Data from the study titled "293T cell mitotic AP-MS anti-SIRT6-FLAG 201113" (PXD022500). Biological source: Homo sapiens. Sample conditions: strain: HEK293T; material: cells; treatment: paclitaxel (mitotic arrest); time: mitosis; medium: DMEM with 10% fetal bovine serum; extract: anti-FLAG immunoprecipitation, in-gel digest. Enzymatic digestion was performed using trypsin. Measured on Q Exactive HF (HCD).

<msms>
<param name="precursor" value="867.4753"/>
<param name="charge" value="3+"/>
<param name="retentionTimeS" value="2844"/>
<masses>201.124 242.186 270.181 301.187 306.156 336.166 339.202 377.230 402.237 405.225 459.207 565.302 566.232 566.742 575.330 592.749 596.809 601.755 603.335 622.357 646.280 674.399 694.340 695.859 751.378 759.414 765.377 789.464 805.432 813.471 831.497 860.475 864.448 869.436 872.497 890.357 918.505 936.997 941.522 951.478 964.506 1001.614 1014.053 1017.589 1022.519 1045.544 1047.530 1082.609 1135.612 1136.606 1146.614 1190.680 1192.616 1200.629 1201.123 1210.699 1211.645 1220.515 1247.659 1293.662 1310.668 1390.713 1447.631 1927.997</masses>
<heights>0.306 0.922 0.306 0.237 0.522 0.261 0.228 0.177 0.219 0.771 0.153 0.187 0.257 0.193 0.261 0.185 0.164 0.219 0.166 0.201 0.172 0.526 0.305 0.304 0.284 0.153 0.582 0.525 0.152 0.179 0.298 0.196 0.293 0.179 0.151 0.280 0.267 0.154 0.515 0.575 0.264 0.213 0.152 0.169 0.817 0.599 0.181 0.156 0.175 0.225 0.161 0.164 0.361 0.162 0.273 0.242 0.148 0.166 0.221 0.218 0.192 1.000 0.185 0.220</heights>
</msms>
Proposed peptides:
#1 (+57.02)-IVPAHVPTPIQPTFGGATHSAFGLK, 0.35
Measured neutral mass: 2599.404 Da
Fragment assignments: [(242.186, "a2"), (270.181, "b2"), (306.156, "PAH internal"), (339.202, "PIQ internal"), (405.225, "VPAH internal"), (575.330, "b5"), (596.809, "y12++"), (622.357, "y6"), (674.399, "b6"), (695.859, "y14++"), (751.378, "y15-NH3++"), (759.414, "y7"), (872.497, "b8"), (1045.544, "y11"), (1192.616, "y12"), (1210.699, "b11"), (1293.662, "y13"), (1390.713, "y14")]